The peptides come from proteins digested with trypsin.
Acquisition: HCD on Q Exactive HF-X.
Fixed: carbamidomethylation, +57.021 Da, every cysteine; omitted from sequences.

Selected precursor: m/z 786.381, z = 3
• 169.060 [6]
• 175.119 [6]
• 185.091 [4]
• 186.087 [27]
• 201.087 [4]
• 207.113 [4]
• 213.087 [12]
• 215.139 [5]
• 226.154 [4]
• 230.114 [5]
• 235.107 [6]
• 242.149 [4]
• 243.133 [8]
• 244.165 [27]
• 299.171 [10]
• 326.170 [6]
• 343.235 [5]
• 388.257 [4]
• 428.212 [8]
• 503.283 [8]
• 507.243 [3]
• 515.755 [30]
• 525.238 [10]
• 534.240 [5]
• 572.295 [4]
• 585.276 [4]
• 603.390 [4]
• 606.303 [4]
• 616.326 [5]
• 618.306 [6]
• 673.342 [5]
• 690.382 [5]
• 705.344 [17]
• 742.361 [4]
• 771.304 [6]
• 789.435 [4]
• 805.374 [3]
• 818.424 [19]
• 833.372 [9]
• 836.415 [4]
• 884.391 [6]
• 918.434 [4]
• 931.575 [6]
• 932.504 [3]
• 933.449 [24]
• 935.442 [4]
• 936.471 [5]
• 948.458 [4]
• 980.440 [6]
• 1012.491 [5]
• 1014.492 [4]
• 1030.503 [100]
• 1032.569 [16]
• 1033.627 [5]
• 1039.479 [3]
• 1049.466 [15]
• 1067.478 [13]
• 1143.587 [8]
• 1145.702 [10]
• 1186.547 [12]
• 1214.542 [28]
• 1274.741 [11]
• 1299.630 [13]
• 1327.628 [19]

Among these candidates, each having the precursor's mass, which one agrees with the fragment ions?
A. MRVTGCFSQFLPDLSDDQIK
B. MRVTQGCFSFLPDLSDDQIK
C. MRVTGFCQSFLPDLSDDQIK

B (MRVTQGCFSFLPDLSDDQIK).

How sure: 0.99
Assignments: [(388.257, "y3"), (503.283, "y4"), (618.306, "y5"), (705.344, "y6"), (818.424, "y7"), (933.449, "y8"), (1030.503, "y9"), (515.755, "y9(2+)"), (1143.587, "y10"), (572.295, "y10(2+)"), (935.442, "y16(2+)"), (616.326, "b5"), (673.342, "b6"), (833.372, "b7"), (980.440, "b8"), (1067.478, "b9"), (534.240, "b9(2+)"), (1214.542, "b10"), (1327.628, "b11"), (1049.466, "b18(2+)"), (1012.491, "y9-H2O"), (507.243, "y9-NH3(2+)"), (525.238, "b9-H2O(2+)"), (805.374, "a7"), (1039.479, "a9"), (1186.547, "a10"), (1299.630, "a11"), (185.091, "int PD-CO"), (207.113, "int FS-CO"), (213.087, "int PD"), (230.114, "int TQ"), (235.107, "int FS"), (242.149, "int QI"), (326.170, "int LPD")]
Another precursor seems to contribute: GQIEITTQVFLVPK, charge 2, m/z 786.95; its peaks: b2 186.087, y2 244.165, b3 299.171, y3 343.235, b4 428.212, y11 1274.741